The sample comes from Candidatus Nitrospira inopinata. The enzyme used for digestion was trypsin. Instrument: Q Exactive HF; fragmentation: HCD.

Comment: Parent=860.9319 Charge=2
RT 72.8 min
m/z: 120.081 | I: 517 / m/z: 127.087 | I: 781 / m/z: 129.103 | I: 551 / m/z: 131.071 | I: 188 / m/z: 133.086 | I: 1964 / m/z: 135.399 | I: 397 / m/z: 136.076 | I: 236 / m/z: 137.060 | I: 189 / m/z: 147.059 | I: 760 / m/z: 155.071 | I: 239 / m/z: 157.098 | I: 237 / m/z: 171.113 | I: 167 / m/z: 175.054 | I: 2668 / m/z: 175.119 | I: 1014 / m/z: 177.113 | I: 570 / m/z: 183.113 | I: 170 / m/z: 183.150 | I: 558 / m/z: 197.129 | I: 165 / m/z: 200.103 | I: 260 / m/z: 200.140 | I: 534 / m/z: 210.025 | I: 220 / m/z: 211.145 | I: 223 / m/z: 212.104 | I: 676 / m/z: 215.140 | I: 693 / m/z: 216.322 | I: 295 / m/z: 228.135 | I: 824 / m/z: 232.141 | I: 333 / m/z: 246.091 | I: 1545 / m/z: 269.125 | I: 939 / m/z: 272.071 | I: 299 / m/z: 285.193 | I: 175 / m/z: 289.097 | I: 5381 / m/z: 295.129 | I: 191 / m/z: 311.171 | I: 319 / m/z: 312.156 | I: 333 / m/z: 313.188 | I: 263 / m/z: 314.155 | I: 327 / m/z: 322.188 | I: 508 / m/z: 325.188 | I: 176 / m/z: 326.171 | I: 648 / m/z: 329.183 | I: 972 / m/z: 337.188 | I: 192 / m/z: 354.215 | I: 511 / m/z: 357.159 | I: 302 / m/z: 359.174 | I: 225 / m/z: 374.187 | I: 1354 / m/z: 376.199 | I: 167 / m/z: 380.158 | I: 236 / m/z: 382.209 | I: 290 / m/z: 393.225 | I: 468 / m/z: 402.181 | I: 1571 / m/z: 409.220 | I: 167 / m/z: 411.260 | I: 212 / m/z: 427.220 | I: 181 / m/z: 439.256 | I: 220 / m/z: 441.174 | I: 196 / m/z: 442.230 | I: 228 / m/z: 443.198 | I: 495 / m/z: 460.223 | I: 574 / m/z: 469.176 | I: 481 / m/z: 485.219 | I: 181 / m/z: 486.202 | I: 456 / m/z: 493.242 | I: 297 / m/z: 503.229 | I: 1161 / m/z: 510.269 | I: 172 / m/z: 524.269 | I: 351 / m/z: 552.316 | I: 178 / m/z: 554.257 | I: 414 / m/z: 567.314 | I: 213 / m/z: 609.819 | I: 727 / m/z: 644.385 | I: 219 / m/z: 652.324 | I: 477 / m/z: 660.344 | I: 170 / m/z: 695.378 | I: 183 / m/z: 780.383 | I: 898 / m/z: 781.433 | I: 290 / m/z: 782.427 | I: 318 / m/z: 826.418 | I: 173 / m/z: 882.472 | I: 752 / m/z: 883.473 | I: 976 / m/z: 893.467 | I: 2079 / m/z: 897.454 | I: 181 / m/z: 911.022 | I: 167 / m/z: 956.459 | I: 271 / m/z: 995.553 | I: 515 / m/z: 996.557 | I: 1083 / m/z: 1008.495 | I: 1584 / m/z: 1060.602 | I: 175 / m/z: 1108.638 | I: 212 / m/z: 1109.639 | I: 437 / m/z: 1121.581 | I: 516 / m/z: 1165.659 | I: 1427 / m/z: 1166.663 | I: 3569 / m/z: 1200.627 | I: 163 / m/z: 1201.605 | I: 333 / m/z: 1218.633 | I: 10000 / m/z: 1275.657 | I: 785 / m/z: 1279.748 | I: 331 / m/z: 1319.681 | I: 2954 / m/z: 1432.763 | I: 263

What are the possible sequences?
[Carbamyl]-MNITPLDIQQMAFR 0.85

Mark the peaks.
[(120.081, "immonium F"), (147.059, "a1"), (175.054, "b1"), (175.119, "y1"), (183.150, "int. PL-CO"), (197.129, "int. IT-H2O"), (200.140, "int. NI-CO"), (211.145, "int. PL"), (215.140, "int. IT"), (228.135, "int. NI"), (272.071, "b2-NH3"), (289.097, "b2"), (311.171, "int. NIT-H2O"), (322.188, "y2"), (326.171, "int. PLD"), (329.183, "int. NIT"), (374.187, "a3"), (376.199, "y3-NH3"), (393.225, "y3"), (402.181, "b3"), (427.220, "int. TPLD"), (439.256, "int. PLDI"), (485.219, "b4-H2O"), (486.202, "b4-NH3"), (503.229, "b4"), (524.269, "y4"), (567.314, "int. PLDIQ"), (609.819, "y10++"), (652.324, "y5"), (660.344, "y11++"), (695.378, "int. PLDIQQ"), (780.383, "y6"), (893.467, "y7"), (1008.495, "y8"), (1121.581, "y9"), (1200.627, "y10-H2O"), (1201.605, "y10-NH3"), (1218.633, "y10"), (1319.681, "y11"), (1432.763, "y12")]